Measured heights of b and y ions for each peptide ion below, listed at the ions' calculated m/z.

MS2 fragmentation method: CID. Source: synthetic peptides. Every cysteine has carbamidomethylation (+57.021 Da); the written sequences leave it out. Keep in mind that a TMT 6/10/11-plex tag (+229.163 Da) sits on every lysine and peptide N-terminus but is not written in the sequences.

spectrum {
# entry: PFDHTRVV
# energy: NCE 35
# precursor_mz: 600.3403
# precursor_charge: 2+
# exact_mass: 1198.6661
| mass | Abundance | label |
| ----- | ----- | ----- |
| 363.692 | 10 | b4(2+) |
| 373.256 | 20 | y3 |
| 414.216 | 20 | b5(2+) |
| 474.291 | 90 | b2 |
| 492.267 | 410 | b6(2+) |
| 541.801 | 160 | b7(2+) |
| 589.318 | 1000 | b3 |
| 611.362 | 1000 | y5 |
| 726.389 | 70 | y6 |
| 827.425 | 20 | b5 |
| 873.458 | 20 | y7 |
}

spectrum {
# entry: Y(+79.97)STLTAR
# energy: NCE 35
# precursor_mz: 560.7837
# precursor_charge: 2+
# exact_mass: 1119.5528
| mass | Abundance | label |
| ----- | ----- | ----- |
| 175.119 | 560 | y1 |
| 230.648 | 40 | y4(2+) |
| 246.156 | 420 | y2 |
| 347.204 | 1000 | y3 |
| 460.288 | 360 | y4 |
| 473.200 | 350 | b1 |
| 648.367 | 290 | y6 |
| 661.280 | 370 | b3 |
| 774.364 | 950 | b4 |
| 875.411 | 300 | b5 |
| 946.448 | 530 | b6 |
}

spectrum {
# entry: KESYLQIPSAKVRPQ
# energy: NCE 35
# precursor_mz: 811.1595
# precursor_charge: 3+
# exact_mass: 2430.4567
| mass | Abundance | label |
| ----- | ----- | ----- |
| 358.739 | 40 | b2(2+) |
| 400.230 | 10 | y3 |
| 402.255 | 50 | b3(2+) |
| 483.787 | 120 | b4(2+) |
| 499.299 | 20 | y4 |
| 540.329 | 270 | b5(2+) |
| 556.343 | 250 | y8(2+) |
| 587.428 | 40 | b1 |
| 604.358 | 1000 | b6(2+) |
| 612.885 | 50 | y9(2+) |
| 660.900 | 440 | b7(2+) |
| 676.914 | 30 | y10(2+) |
| 709.426 | 20 | b8(2+) |
| 716.471 | 60 | b2 |
| 733.456 | 20 | y11(2+) |
| 752.942 | 50 | b9(2+) |
| 856.557 | 30 | y5 |
| 858.504 | 30 | y13(2+) |
| 923.025 | 40 | y14(2+) |
| 927.594 | 30 | y6 |
| 966.566 | 80 | b4 |
| 1014.626 | 50 | y7 |
| 1016.624 | 50 | b12(2+) |
| 1079.650 | 80 | b5 |
| 1094.675 | 100 | b13(2+) |
| 1111.678 | 860 | y8 |
| 1207.709 | 120 | b6 |
| 1224.763 | 60 | y9 |
| 1320.793 | 100 | b7 |
| 1352.821 | 30 | y10 |
| 1465.905 | 10 | y11 |
}

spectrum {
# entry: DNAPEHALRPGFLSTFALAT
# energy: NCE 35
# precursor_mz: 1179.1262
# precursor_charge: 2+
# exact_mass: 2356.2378
| mass | Abundance | label |
| ----- | ----- | ----- |
| 345.197 | 50 | b1 |
| 459.240 | 60 | b2 |
| 530.277 | 110 | b3 |
| 756.373 | 100 | b5 |
| 767.902 | 20 | b12(2+) |
| 801.444 | 10 | y15(2+) |
| 823.456 | 10 | y8 |
| 824.444 | 30 | b13(2+) |
| 865.965 | 30 | y16(2+) |
| 867.960 | 20 | b14(2+) |
| 893.431 | 90 | b6 |
| 914.491 | 10 | y17(2+) |
| 918.484 | 80 | b15(2+) |
| 950.010 | 20 | y18(2+) |
| 964.469 | 70 | b7 |
| 970.524 | 60 | y9 |
| 992.018 | 260 | b16(2+) |
| 1007.031 | 90 | y19(2+) |
| 1027.546 | 720 | y10 |
| 1077.553 | 100 | b8 |
| 1084.078 | 770 | b18(2+) |
| 1119.597 | 1000 | b19(2+) |
| 1124.599 | 70 | y11 |
| 1233.654 | 160 | b9 |
| 1280.700 | 70 | y12 |
| 1393.784 | 50 | y13 |
| 1464.821 | 70 | y14 |
| 1534.796 | 10 | b12 |
| 1601.880 | 110 | y15 |
| 1647.880 | 20 | b13 |
| 1827.975 | 100 | y17 |
| 1899.012 | 30 | y18 |
}